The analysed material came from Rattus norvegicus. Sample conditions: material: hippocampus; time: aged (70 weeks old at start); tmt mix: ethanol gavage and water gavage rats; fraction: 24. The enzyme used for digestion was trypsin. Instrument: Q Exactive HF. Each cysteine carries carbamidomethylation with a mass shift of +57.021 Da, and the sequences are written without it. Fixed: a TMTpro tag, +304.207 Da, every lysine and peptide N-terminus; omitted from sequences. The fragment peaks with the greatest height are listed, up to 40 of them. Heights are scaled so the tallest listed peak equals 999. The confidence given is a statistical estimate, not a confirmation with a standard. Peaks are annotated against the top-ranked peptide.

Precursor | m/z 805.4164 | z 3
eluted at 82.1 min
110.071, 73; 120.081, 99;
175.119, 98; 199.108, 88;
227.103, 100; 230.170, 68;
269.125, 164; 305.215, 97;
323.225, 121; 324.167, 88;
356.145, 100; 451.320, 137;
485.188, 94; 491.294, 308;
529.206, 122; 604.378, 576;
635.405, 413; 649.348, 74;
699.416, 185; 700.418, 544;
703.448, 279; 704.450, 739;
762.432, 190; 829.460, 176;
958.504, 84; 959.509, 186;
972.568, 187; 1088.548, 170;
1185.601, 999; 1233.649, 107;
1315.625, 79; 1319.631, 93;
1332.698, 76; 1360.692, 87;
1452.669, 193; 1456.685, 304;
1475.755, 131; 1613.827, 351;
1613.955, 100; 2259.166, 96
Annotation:
mz,ion
175.119,y1
305.215,cleaved tag
491.294,b1
604.378,b2
699.416,y7
703.448,b3
Top hit: WIVPGGGMEPEEEPSVAAVR
Estimated probability: 0.90
Mods: only the fixed ones
Elemental formula: C101[13C]7H169N25[15N]2O33S
Theoretical neutral mass: 2413.2272 Da
Intensity explained: 19%
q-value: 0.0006
Measured neutral mass: 2413.227 Da